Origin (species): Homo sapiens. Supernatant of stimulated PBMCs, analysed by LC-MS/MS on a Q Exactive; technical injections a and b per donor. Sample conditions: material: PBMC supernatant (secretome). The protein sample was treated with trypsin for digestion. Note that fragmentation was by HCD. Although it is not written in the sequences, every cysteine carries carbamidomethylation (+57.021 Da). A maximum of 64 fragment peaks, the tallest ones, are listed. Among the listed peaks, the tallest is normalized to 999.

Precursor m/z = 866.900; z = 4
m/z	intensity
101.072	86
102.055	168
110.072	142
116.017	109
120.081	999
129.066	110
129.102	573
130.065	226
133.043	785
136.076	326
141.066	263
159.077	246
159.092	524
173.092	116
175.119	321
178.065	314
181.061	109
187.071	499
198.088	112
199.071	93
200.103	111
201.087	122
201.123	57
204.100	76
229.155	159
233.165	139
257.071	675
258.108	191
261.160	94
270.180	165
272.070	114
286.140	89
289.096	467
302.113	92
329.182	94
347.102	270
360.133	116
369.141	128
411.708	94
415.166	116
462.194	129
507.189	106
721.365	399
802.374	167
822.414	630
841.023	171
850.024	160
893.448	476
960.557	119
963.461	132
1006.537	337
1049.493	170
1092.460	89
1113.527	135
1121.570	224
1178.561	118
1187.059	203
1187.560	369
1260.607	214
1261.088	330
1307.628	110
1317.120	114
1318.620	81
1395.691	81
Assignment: GECQAEGVLFFQGDREWFWDLATGTMKER selected as M+1 (confidence 0.60) / GECQ[Deamidated]AEGVLFFQGDREWFWDLATGTMKER (confidence 0.25)
Protein match: Hemopexin (HPX, P02790); Protein positions: 152-180; Organism: Homo sapiens
Interpreted peaks (top candidate): 175.119 -> y1; 721.365 -> y6; 822.414 -> y7; 411.708 -> y7++; 893.448 -> y8; 1006.537 -> y9; 1121.570 -> y10; 1307.628 -> y11; 963.461 -> y15++; 1049.493 -> y17++; 1113.527 -> y18++; 1187.059 -> y19++; 1260.607 -> y20++; 1317.120 -> y21++; 187.071 -> b2; 347.102 -> b3; 1178.561 -> y19-NH3++; 159.077 -> a2; 173.092 -> internal AT; 200.103 -> internal QA; 201.087 -> internal AE; 233.165 -> internal LF-CO; 258.108 -> internal AEG; 261.160 -> internal LF; 270.180 -> internal GVL; 286.140 -> internal EGV; 289.096 -> internal CQ; 302.113 -> internal WD; 360.133 -> internal CQA; 101.072 -> Q immonium; 102.055 -> E immonium; 120.081 -> F immonium; 133.043 -> C(cam) immonium; 159.092 -> W immonium; 1187.560 -> y19++ M+1